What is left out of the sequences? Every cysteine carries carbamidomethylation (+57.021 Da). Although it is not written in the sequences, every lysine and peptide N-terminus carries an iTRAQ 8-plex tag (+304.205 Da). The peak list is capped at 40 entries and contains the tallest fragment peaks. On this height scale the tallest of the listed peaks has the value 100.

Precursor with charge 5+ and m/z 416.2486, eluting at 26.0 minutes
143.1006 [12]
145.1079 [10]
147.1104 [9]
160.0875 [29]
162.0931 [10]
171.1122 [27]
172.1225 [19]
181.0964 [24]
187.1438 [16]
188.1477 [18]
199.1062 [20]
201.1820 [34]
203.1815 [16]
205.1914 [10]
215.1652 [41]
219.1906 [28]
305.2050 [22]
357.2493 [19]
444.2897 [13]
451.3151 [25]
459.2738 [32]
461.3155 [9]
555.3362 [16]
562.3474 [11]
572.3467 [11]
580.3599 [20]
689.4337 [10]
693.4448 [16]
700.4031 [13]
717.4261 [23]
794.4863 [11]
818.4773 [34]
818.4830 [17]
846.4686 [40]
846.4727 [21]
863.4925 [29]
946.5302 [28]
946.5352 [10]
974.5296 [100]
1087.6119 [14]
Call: RQQEQLVPTLEK - confident, 99%
Modified residues: only the fixed ones
Matched intensity: 38%
Bond coverage: 9 of 11
Source protein: Fatty acid synthase (Fasn, P19096)
Position in protein: 1106-1117
Measured neutral mass: 2076.207 Da
Stretches of unproven order: V7-P8
Peak annotations:
974.5296 b5
818.4773 a4
451.3151 y1
717.4261 b3
846.4727 b4
580.3599 y2
693.4448 y3
1087.6119 b6
700.4031 b3-NH3
562.3474 y2-H2O
572.3467 b2-NH3
794.4863 y4
689.4337 a3
946.5352 a5
461.3155 b1

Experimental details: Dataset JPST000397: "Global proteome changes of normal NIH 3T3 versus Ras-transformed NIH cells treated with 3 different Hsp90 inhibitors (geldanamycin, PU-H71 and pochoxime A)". Organism(s): Mus musculus. Conditions of this sample: material: cultured fibroblast cells; time: 24 h treatment; medium: DMEM with 10% fetal bovine serum; mixed in run: normal NIH-3T3 and Ras-transformed NIH-3T3 cells treated with vehicle (DMSO), geldanamycin, PU-H71 or pochoxime A. Enzyme: trypsin. Measurements were performed with TripleTOF 5600 as the instrument.